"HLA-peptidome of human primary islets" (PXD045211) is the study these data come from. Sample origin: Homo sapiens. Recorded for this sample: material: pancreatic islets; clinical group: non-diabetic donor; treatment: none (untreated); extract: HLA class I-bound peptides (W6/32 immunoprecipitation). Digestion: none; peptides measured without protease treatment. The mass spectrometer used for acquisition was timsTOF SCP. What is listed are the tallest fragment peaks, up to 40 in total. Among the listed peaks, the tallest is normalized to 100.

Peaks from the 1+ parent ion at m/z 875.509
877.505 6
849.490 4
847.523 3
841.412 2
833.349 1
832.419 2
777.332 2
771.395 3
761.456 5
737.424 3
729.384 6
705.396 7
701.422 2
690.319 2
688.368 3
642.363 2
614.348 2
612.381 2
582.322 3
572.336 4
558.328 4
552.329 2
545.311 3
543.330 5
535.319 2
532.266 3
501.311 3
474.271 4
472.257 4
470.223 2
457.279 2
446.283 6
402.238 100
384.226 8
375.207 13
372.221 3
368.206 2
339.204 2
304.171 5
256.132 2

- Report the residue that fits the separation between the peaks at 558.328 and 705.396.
  Taking the difference yields 147.068, in agreement with phenylalanine (F), residue mass 147.068.

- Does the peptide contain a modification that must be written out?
  No, none.

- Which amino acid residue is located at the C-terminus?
  K, lysine.

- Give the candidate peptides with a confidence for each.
  #1 AVFGVPASK (99%)

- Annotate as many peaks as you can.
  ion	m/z
int PAS	256.132
int VFG	304.171
b4	375.207
y4-H2O	384.226
y4	402.238
a5	446.283
b5	474.271
y5	501.311
y6	558.328
b7	642.363
y7-NH3	688.368
y7	705.396
b8	729.384

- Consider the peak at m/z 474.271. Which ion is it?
  The peak at m/z 474.271 is assigned to b5, which represents the first 5 residues (AVFGV), charge 1+.